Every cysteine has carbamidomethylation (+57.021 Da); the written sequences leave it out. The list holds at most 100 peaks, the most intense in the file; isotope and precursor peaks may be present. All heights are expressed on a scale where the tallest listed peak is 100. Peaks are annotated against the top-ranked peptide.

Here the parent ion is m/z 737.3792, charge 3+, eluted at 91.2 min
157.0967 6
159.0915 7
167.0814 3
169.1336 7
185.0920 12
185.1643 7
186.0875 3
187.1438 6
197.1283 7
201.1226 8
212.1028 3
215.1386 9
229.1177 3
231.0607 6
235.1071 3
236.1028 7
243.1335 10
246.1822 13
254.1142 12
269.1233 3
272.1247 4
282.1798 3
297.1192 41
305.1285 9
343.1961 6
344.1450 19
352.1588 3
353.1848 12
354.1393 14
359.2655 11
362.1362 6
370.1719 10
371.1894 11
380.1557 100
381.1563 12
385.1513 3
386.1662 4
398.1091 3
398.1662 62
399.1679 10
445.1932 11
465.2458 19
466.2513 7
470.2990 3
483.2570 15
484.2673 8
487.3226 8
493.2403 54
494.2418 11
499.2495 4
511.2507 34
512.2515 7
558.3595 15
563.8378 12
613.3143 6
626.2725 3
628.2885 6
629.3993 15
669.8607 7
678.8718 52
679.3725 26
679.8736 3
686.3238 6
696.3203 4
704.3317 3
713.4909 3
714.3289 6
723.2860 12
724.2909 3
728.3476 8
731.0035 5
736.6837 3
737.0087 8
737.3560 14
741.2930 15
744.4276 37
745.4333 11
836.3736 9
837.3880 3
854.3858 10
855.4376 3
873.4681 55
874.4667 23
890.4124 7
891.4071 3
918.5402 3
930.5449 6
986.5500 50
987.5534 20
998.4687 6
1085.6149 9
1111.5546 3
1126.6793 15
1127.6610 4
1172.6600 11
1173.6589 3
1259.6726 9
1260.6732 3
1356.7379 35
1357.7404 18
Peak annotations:
int PS-CO: 157.10
int PS-H2O: 167.08
int PS: 185.09
int GQ: 186.09
int TI-CO: 187.14
int TI-H2O: 197.13
int ID-CO: 201.12
int TI: 215.14
int ID: 229.12
int DD: 231.06
int LE: 243.13
y2: 246.18
int PSS-H2O: 254.11
a3: 269.12
int PSS: 272.12
b3: 297.12
int QTI: 343.20
int IDD: 344.15
y3: 359.27
a4: 370.17
int PSSV: 371.19
b4-H2O: 380.16
b4-H2O M+1: 381.16
int DAAQ: 386.17
b4: 398.17
b4 M+1: 399.17
int TIDD: 445.19
y4-NH3: 470.30
a5: 483.26
y4: 487.32
b5-H2O: 493.24
b5-H2O M+1: 494.24
b5: 511.25
b5 M+1: 512.25
y5: 558.36
int PSSVLE: 613.31
b6: 626.27
y6: 629.40
y13-H2O^2+: 669.86
y13^2+: 678.87
y13^2+ M+1: 679.37
y13^2+ M+2: 679.87
b7-H2O: 723.29
b7-H2O M+1: 724.29
y7: 744.43
y7 M+1: 745.43
b8-H2O: 836.37
b8: 854.39
y8: 873.47
y8 M+1: 874.47
y9: 986.55
y9 M+1: 987.55
y10: 1085.61
y11: 1172.66
y11 M+1: 1173.66
y12: 1259.67
y12 M+1: 1260.67
y13: 1356.74
y13 M+1: 1357.74
Assignment: (pyro)-QGQTIDDIPSSVLEDAAQLVK - 0.99
Modifications: cyclisation to pyroglutamate on the N-terminus
Molecular formula: C95H156N24O36
Calculated mass: 2209.1114 Da
Share of listed intensity explained: 78%
Source protein: Coiled-coil domain-containing protein 25 (PSYICH_LOCUS6045, A0A9P0G9F1)
Species: Psylliodes chrysocephalus
Precursor neutral mass: 2209.116 Da
Residues the ladder does not order: Q1-Q3, D7-I8, V20-K21

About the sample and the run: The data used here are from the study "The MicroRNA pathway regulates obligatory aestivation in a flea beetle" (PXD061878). The sample material stems from Psylliodes chrysocephalus. Conditions of this sample: material: whole body, adult females (pool of 4). Digested with trypsin. These are HCD spectra acquired on Q Exactive.